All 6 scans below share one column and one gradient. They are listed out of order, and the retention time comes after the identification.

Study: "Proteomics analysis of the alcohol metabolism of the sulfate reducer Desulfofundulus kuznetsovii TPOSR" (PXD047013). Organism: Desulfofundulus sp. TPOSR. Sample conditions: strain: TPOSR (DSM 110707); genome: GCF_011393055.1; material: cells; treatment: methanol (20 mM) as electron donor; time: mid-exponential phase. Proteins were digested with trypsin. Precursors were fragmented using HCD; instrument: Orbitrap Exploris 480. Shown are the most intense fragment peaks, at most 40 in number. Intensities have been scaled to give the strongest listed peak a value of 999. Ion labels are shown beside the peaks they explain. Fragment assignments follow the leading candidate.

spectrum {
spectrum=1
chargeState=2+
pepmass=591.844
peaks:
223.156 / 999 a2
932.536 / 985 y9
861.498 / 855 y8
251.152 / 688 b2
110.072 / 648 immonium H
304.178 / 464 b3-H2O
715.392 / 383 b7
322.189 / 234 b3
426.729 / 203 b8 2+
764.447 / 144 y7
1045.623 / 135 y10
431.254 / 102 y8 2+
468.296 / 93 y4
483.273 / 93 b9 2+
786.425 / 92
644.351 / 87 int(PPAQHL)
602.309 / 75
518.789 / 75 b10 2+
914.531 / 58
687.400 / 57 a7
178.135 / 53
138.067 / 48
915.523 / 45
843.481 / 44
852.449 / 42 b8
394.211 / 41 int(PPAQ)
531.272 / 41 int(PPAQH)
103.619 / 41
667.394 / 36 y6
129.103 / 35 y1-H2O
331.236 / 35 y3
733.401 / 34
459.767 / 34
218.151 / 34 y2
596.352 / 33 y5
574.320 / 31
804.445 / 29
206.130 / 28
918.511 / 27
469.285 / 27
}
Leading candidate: HIAPPAQHLAK
Match probability: 99%
RT: 9.0 min

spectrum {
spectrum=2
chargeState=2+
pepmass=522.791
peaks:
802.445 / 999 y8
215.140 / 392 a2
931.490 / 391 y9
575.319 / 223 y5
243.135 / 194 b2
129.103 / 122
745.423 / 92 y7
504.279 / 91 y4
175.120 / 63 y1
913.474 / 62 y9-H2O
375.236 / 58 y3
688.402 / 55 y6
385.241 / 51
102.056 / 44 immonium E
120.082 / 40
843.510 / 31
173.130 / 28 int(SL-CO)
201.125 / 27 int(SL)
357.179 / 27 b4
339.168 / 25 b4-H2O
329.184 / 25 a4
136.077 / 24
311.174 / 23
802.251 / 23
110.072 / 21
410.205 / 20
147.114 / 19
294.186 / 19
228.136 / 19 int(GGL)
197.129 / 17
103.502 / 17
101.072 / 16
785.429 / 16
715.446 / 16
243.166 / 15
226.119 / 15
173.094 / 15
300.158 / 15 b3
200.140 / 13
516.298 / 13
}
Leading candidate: IEGGLAESLR
Match probability: 99%
RT: 20.8 min

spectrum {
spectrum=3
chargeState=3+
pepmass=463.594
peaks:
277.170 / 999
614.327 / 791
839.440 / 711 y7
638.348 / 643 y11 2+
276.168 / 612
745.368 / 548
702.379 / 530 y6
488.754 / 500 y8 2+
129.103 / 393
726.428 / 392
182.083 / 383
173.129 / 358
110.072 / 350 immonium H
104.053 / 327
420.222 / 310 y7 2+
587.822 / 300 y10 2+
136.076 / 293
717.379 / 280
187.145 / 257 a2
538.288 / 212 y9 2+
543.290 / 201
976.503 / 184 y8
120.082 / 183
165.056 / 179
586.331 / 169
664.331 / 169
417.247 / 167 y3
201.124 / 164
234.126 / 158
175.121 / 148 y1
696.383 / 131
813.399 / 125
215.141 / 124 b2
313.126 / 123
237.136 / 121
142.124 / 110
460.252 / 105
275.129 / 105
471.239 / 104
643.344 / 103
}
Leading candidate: ITVVHHGIDLER
Match probability: 99%
RT: 15.6 min

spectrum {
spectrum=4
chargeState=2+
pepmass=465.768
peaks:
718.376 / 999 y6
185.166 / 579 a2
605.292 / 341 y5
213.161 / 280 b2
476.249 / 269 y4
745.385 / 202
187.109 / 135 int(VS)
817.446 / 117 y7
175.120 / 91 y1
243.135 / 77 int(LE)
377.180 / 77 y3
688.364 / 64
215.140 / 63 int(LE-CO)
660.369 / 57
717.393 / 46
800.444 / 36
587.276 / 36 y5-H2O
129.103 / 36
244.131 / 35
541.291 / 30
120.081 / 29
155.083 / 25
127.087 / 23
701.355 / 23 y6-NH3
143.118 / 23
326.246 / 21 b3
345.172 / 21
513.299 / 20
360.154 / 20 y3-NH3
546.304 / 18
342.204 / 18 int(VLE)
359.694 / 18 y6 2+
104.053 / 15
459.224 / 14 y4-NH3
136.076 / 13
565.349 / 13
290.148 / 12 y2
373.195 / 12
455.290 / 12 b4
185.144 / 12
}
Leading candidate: LVLEVSDR
Match probability: 99%
RT: 20.7 min

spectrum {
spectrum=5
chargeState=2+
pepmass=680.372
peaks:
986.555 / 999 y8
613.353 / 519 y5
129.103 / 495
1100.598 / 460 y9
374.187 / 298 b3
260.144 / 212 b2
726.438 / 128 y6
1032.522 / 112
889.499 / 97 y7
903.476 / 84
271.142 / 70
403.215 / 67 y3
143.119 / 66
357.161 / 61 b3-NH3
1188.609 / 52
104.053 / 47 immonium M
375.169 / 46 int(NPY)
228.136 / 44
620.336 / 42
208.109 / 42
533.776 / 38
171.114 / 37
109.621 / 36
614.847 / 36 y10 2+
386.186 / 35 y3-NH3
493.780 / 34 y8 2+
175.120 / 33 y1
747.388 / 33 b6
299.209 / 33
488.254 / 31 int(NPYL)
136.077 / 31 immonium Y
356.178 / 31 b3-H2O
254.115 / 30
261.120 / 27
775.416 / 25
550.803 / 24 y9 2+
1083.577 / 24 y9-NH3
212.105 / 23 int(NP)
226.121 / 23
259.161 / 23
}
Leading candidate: MKNPYLPLPMR
Match probability: 99%
RT: 27.5 min

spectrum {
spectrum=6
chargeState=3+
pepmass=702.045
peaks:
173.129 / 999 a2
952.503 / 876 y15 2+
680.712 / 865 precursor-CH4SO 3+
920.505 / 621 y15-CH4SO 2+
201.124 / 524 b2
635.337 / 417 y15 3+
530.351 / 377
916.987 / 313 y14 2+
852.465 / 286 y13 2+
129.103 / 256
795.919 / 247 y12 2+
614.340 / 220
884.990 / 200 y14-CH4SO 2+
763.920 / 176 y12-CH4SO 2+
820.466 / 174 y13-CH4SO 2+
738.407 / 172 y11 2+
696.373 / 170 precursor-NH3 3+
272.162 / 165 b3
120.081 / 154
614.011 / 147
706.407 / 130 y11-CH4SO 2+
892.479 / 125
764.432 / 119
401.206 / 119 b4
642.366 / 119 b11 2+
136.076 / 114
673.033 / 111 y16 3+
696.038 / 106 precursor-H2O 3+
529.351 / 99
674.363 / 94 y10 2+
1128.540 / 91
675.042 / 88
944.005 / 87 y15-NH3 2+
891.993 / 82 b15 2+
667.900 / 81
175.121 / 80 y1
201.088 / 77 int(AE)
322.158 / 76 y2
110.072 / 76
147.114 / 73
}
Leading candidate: SLAELDKLREKLQEEM[Oxidation]R
Match probability: 99%
RT: 28.4 min